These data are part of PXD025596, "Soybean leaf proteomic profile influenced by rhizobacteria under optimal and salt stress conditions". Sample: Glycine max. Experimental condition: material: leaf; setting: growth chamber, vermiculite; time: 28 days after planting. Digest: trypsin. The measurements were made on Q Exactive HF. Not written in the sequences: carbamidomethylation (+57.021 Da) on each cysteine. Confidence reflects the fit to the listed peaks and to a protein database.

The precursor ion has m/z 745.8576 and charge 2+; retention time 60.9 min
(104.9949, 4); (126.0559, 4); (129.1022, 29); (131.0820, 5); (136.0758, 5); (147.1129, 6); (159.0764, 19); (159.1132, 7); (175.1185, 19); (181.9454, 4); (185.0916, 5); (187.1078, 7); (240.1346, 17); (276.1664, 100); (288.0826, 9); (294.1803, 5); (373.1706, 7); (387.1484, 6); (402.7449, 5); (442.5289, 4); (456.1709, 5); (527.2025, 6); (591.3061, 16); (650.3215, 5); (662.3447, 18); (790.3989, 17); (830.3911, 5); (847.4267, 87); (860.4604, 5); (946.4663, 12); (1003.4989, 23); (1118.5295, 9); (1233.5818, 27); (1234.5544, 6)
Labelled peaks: y_1 = 175.12; y_2 = 276.17; y_5 = 591.31; y_6 = 662.34; y_7 = 790.40; y_8 = 847.43; y_10 = 1003.50; y_11 = 1118.53; y_12 = 1233.58; b_2 = 159.08; b_4 = 373.17; y_8-NH3 = 830.39; b_3-H2O = 240.13; b_6-H2O = 527.20; a_2 = 131.08; int(SV-CO) = 159.11; int(SV) = 187.11; int(DDG) = 288.08; int(VDDG) = 387.15
Peptide call: ASVDDGVGQASIDTR (99%)
Modified residues: none
Precursor mass error: -0.1 ppm
Intensity explained: 80%
Backbone bonds with an ion: 10 of 14
Source protein: Calcium-transporting ATPase (LOC100791934, I1JGA0)
Neutral mass: 1489.701 Da
Residues the ladder does not order: A1-S2, G6-V7, S11-D13